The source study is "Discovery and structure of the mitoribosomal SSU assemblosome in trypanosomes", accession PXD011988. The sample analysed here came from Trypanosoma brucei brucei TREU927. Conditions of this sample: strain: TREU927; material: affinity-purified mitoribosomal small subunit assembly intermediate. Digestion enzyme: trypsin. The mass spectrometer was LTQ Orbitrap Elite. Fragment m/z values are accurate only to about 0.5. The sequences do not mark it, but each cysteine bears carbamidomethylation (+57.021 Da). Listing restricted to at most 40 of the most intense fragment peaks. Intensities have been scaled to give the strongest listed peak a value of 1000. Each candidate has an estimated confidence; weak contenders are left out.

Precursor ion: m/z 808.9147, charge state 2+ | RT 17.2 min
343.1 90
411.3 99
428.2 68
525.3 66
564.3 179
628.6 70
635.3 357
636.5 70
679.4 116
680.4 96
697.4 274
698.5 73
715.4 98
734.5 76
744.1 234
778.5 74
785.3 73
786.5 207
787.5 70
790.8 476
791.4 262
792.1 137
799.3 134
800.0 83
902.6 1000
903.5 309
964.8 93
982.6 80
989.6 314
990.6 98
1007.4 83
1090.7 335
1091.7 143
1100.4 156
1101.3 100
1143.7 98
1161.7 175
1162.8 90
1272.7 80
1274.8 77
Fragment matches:
564.3  y5
635.3  y6 +A
734.5  y7 +V
902.6  y9 +PA
989.6  y10 +S
1090.7  y11 +T
1161.7  y12 +A
1274.8  y13 +L
343.1  b3 +VNE
628.6  b6 +LAT
715.4  b7 +S
982.6  b10 +PAV
1143.7  y12-H2O
697.4  b7-H2O
428.2  a4
800.0  precursor-H2O 2+
636.5  y6 13C
903.5  y9 13C
990.6  y10 13C
1091.7  y11 13C
1162.8  y12 13C
Hits:
  VNELATSPAVASTNSR [99%]
Chemical formula: C66H113N21O26; Mass error: -1.1 ppm; Matched intensity: 61%; Cleavages seen: 8 of 15; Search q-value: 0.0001; Protein match: ATP-dependent RNA helicase (Tb04.1H19.1490, D6XFK8); Species: Trypanosoma brucei; Neutral mass: 1615.815 Da; Order not shown by the fragments: V1-E3, P8-A9, S12-R16